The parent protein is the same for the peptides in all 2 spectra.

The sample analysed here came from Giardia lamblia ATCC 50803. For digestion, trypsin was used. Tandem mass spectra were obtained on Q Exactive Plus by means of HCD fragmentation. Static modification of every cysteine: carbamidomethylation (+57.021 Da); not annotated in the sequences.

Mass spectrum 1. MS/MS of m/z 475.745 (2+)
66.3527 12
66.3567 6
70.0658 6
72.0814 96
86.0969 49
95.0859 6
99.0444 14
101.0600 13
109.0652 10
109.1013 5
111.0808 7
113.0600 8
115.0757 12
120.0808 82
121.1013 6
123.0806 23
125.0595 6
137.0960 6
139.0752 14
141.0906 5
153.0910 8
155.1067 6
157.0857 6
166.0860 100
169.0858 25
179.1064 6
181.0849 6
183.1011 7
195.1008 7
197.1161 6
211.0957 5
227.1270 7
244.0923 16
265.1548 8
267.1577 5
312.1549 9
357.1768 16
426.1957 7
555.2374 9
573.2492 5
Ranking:
#1 NELESLVF (confident, 98%)
Annotated peaks:
mz,ion
166.0860,y1
72.0814,immonium V
120.0808,immonium F
86.0969,immonium L/I
357.1768,b3
244.0923,b2
555.2374,b5-H2O
265.1548,y2
573.2492,b5

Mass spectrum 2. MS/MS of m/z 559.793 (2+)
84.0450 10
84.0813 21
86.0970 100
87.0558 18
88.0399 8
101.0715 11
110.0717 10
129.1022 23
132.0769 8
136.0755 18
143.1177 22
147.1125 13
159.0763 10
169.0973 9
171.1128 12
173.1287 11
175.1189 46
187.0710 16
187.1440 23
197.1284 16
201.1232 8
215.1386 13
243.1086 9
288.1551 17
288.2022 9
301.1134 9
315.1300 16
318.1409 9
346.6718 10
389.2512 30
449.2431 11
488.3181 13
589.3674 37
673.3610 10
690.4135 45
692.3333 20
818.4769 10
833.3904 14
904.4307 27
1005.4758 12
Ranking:
#1 ADNQTTVTIR (confident, 99%)
Annotated peaks:
mz,ion
86.0970,immonium L/I
175.1189,y1
690.4135,y6
589.3674,y5
389.2512,y3
187.1440,int(TI-CO)
87.0558,immonium N
187.0710,b2
197.1284,int(TI-H2O)
488.3181,y4
215.1386,int(TI)
173.1287,int(TV-CO)
101.0715,immonium Q
818.4769,y7
159.0763,a2
84.0450,immonium Q-NH3
243.1086,int(NQ)
301.1134,b3
288.2022,y2
201.1232,int(TV)
88.0399,immonium D

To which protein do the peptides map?
Cytosolic heat shock protein 70 (GL50803_0088765, A8BCR6, Giardia intestinalis).

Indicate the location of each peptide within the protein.
ADNQTTVTIR (440-449), NELESLVF (549-556).

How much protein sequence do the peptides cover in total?
Out of 664 residues, 18; that is 3%.